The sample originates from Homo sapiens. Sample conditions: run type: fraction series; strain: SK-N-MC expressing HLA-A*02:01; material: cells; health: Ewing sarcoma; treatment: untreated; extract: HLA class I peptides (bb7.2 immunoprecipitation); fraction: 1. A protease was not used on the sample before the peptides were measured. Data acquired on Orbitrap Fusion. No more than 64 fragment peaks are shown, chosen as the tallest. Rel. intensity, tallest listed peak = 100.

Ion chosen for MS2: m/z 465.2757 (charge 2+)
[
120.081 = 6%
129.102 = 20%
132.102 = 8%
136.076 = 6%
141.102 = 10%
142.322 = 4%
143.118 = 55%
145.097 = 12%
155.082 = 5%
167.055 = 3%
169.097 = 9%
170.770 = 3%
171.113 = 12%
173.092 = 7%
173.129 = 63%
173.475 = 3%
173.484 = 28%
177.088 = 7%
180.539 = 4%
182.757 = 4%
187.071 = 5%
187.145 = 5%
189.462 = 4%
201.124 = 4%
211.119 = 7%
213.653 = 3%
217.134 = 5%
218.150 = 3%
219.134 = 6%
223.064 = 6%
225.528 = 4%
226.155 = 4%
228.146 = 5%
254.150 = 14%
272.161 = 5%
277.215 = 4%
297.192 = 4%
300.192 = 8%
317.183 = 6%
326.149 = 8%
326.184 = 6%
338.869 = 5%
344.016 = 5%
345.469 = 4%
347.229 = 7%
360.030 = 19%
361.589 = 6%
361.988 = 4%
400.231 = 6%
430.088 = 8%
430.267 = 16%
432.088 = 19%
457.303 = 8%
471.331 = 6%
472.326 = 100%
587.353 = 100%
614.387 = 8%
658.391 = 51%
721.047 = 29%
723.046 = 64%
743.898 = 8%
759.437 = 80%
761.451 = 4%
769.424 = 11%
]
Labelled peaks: y1 132.102, y4 472.326, y5 587.353, y6 658.391, y7 759.437, b2 171.113, b3 272.161, b3-H2O 254.150, a2 143.118, int(TA-CO) 145.097, int(TA-H2O) 155.082, int(TA) 173.092, int(AD) 187.071, int(AR) 228.146
Top candidate: GLTADARLL
How sure: 99%
Calculated monoisotopic mass: 928.5342 Da
Precursor mass error: +2.9 ppm
Matched intensity: 48%
Observed mass: 928.537 Da
Residues whose order the peaks leave open: G1-L2, A6-L8